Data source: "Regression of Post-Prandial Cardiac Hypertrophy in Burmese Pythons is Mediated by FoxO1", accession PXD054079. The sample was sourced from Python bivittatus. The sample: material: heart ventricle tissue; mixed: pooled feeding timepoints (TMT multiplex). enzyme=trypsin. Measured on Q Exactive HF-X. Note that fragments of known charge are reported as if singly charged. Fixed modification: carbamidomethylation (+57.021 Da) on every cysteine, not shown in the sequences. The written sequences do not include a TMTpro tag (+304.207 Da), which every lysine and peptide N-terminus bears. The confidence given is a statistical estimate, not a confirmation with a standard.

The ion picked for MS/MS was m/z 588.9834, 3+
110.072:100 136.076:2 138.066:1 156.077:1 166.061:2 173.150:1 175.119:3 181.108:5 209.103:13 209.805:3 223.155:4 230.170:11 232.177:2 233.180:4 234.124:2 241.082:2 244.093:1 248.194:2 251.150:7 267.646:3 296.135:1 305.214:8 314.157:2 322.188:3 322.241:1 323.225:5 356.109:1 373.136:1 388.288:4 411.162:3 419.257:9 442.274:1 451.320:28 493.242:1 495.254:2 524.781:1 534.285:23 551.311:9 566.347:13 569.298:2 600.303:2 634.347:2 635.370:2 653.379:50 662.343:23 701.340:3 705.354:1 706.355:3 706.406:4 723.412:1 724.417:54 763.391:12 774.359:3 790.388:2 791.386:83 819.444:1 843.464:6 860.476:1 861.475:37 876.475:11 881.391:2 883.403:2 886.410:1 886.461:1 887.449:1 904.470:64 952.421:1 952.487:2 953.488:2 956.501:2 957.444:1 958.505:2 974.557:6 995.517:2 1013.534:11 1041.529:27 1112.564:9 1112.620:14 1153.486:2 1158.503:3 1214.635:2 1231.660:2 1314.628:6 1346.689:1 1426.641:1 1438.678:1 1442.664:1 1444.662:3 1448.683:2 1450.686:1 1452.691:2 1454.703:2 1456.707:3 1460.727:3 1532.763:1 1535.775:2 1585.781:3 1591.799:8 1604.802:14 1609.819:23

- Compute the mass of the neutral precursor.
  A neutral mass of 1763.928 Da follows from (m/z − 1.00728) × 3.

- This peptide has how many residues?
  It contains 10 residues.

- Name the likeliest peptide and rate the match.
  NDQELHASDK, secure

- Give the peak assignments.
  110.07 = Imm-H; 181.11 = internal-HA-28; 209.10 = internal-HA; 223.16 = internal-LH-28; 244.09 = internal-DQ; 251.15 = internal-LH; 296.14 = internal-HAS; 305.21 = whole tag; 322.19 = internal-LHA; 373.14 = internal-DQE; 411.16 = internal-HASD; 419.26 = b1; 451.32 = y1; 534.29 = b2; 566.35 = y2; 600.30 = b8^2; 634.35 = a3; 635.37 = y3-18; 653.38 = y3; 662.34 = b3; 706.41 = y4-18; 724.42 = y4; 763.39 = a4; 774.36 = b4-17; 791.39 = b4; 843.46 = y5-18; 861.48 = y5; 876.48 = a5; 886.46 = b5-18; 887.45 = b5-17; 904.47 = b5; 974.56 = y6; 1013.53 = a6; 1041.53 = b6; 1112.56 = b7; 1214.64 = y8-17; 1231.66 = y8; 1314.63 = b9; 1346.69 = y9

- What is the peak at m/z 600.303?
  m/z: 600.303 | Ion: b8^2 | Description: the first 8 residues (NDQELHAS), charge 2+

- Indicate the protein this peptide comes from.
  Titin (TTN, A0A9F5I8Y1), residues 5952 to 5961.

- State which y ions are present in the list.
  y1, y2, y3, y4, y5, y6, y8 and y9.

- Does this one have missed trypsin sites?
  Missed sites: 0.